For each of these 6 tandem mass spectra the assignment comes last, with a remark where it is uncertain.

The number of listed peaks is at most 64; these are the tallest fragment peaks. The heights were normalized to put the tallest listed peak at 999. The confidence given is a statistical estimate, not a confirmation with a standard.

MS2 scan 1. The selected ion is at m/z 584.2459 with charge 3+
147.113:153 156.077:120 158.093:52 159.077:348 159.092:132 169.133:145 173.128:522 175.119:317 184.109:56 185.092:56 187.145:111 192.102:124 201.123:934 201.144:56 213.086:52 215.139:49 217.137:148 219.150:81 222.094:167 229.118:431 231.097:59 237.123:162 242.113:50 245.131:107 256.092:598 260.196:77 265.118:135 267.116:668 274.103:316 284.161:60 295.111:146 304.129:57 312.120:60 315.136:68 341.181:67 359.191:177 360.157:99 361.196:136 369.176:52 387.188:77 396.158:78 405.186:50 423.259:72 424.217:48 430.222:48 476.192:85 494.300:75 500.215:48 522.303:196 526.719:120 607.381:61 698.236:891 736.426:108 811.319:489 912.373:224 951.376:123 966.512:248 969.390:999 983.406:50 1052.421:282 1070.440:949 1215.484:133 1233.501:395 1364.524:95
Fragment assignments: no assignments
First choice: no peptide assigned
Neutral mass: 1749.716 Da

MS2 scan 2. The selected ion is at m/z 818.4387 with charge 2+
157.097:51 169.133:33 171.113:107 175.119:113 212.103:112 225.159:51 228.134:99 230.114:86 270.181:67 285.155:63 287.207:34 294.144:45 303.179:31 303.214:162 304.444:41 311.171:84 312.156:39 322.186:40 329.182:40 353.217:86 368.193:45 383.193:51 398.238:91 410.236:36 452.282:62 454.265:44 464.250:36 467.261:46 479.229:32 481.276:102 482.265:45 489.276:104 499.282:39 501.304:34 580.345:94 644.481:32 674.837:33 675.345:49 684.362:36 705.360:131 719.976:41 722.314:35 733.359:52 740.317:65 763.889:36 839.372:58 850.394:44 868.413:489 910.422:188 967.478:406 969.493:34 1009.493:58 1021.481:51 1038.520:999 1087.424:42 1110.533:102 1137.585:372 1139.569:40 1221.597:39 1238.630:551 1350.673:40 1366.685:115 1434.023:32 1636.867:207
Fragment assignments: no assignments
First choice: no peptide assigned
Neutral mass: 1634.863 Da

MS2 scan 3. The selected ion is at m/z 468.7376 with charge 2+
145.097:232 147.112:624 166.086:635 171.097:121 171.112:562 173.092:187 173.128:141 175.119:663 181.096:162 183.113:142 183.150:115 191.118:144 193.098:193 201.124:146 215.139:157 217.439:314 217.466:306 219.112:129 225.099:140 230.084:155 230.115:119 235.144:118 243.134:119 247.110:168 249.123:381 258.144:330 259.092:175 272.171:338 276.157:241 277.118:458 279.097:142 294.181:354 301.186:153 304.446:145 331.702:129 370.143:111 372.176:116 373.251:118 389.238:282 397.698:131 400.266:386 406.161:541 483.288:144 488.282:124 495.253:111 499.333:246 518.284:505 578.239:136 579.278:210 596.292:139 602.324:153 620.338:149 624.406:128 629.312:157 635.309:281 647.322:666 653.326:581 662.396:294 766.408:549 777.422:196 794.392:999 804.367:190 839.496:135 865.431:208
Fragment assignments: 147.11 y1; 276.16 y2; 389.24 y3; 518.28 y4; 647.32 y5; 794.39 y6; 397.70 y6 2+; 865.43 y7; 258.14 y2-H2O; 629.31 y5-H2O; 372.18 EEL internal; 406.16 FEE internal
First choice: AAFEELEK (firm)
Modifications: none; Theoretical neutral mass: 935.4600 Da; Species: Homo sapiens; Neutral mass: 935.461 Da

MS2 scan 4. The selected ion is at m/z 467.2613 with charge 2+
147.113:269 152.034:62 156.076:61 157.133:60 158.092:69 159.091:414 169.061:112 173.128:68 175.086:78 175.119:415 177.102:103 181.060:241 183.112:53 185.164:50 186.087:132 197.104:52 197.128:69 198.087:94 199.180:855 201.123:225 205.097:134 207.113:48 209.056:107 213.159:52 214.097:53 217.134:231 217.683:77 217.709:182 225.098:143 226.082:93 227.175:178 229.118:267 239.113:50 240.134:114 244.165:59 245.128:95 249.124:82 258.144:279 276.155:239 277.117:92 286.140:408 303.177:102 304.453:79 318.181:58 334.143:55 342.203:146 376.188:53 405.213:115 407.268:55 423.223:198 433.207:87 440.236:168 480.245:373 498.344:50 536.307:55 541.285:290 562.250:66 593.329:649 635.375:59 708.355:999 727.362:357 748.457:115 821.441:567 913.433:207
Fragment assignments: no assignments
First choice: not identified
Neutral mass: 932.508 Da

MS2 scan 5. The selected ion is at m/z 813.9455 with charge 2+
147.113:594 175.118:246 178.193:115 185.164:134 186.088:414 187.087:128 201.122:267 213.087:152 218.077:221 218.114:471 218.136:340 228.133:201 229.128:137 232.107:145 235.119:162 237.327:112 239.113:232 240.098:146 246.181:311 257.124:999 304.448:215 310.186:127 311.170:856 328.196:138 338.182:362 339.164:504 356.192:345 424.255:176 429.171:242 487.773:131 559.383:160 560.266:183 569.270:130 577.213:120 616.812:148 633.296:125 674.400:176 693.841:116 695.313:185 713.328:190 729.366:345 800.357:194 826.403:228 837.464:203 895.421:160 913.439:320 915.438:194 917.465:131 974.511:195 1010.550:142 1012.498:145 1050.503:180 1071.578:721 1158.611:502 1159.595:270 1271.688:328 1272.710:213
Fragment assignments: no assignments
First choice: no peptide assigned
Neutral mass: 1625.876 Da

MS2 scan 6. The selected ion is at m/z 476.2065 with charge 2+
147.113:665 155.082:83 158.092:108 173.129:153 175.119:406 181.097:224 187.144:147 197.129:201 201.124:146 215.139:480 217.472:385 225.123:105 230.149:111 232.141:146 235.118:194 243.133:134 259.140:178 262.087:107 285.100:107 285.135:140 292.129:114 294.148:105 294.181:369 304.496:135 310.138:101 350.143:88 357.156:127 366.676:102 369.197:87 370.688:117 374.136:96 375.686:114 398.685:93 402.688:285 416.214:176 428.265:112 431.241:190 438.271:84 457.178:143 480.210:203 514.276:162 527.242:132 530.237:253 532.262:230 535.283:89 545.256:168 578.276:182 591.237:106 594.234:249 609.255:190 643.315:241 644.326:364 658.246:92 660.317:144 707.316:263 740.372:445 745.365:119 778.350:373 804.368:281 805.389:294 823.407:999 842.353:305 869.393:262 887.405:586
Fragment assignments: 147.11 y1; 294.18 y2; 431.24 y3; 578.28 y4; 707.32 y5; 804.37 y6; 402.69 y6 2+; 374.14 b3; 514.28 y4-CH4SO; 643.32 y5-CH4SO; 740.37 y6-CH4SO; 370.69 y6-CH4SO 2+; 181.10 b2-CH4SO; 310.14 b3-CH4SO; 594.23 b5-CH4SO
First choice: M(ox)PEM(ox)HFK (firm)
Modifications: oxidation on M1 and oxidation on M4; Theoretical neutral mass: 950.3990 Da; Species: Homo sapiens; Neutral mass: 950.398 Da

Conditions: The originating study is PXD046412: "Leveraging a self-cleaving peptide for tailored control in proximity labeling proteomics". The sample material stems from Homo sapiens. The study tests a T2A self-cleaving peptide and a non-cleavable mutant as matched controls for TurboID proximity labeling, so that the protein of interest is present in both experimental and control setups. It is applied to find interactors of the glucocorticoid receptor and the SARS-CoV-2 nucleocapsid and NSP7 proteins in doxycycline-inducible human cells. Protein digestion was performed with trypsin. The mass spectrometer used for acquisition was Q Exactive HF. Fragments with a clear isotope pattern were recalculated as singly charged ions.